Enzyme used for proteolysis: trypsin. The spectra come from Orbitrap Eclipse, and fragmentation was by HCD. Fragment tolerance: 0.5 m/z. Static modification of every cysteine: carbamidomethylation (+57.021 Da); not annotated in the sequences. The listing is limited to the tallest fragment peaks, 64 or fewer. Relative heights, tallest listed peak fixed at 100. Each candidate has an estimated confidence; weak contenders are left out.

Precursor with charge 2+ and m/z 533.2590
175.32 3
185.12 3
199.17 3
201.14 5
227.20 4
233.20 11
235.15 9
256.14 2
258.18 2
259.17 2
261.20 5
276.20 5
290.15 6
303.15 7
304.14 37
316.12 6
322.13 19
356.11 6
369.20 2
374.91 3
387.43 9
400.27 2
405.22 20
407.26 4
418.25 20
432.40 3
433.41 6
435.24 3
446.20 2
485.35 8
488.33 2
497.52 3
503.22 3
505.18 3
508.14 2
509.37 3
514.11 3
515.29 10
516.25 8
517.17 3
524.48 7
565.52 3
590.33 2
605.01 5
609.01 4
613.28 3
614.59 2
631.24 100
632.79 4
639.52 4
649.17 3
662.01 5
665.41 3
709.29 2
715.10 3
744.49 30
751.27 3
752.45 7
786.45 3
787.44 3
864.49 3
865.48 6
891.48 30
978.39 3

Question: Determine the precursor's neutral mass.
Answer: Taking the proton mass 1.00728 off the m/z and then multiplying by 2 gives 1064.503 Da.

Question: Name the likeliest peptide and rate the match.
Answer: SSFLPEEEK
Confidence: 99%

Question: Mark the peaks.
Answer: 258.18 is y2-H2O; 276.20 is y2; 304.14 is b3-H2O; 322.13 is b3; 405.22 is y3; 407.26 is a4; 418.25 is b4-NH3; 435.24 is b4; 515.29 is b5-NH3; 613.28 is y5-H2O; 631.24 is y5; 744.49 is y6; 891.48 is y7

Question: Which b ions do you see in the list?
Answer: b3 and b4.